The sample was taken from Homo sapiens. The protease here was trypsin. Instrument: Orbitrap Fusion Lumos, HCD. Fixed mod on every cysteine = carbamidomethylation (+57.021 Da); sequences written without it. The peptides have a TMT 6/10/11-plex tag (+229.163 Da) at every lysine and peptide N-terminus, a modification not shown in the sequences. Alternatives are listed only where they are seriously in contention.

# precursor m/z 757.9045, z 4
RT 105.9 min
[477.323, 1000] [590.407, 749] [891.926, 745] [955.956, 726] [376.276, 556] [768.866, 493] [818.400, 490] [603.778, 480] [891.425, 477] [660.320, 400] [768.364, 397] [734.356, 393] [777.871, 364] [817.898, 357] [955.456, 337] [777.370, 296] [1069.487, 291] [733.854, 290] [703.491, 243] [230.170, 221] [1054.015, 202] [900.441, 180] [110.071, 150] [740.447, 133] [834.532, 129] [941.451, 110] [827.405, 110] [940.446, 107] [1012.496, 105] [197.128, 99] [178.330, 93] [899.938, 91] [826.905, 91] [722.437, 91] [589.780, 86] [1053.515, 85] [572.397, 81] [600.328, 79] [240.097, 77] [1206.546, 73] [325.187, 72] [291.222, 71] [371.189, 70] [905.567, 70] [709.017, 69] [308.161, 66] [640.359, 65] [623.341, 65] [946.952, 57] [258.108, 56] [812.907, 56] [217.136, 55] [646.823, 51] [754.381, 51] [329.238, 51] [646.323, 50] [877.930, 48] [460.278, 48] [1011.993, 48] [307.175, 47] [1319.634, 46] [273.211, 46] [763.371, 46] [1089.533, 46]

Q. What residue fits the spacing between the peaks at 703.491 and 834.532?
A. Taking the difference yields 131.041, in agreement with methionine (M), residue mass 131.040.

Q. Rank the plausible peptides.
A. VMYMGEEHLFSVEQITAMLLTK (0.99)

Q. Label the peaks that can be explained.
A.
376.276 → y1
477.323 → y2
590.407 → y3
703.491 → y4
834.532 → y5
905.567 → y6
329.238 → b1
460.278 → b2
623.341 → b3
754.381 → b4
940.446 → b6
1069.487 → b7
1206.546 → b8
603.778 → b8 2+
1319.634 → b9
660.320 → b9 2+
733.854 → b10 2+
777.370 → b11 2+
826.905 → b12 2+
891.425 → b13 2+
955.456 → b14 2+
1011.993 → b15 2+
572.397 → y3-H2O
768.364 → b11-H2O 2+
817.898 → b12-H2O 2+
1053.515 → b16-H2O 2+
1054.015 → b16-NH3 2+
1089.533 → b17-NH3 2+
240.097 → int(EQ-H2O)
258.108 → int(EQ)
371.189 → int(EQI)
110.071 → H immonium
230.170 → intact tag
734.356 → b10 2+ 13C
768.866 → b11-H2O 2+ 13C
777.871 → b11 2+ 13C
818.400 → b12-H2O 2+ 13C
827.405 → b12 2+ 13C
891.926 → b13 2+ 13C
941.451 → b6 13C
955.956 → b14 2+ 13C
1012.496 → b15 2+ 13C

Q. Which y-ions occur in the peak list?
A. y1, y2, y3, y4, y5 and y6.

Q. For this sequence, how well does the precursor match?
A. Against the calculated m/z of 757.9045, the error is 0.0 ppm.

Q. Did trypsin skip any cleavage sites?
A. None present.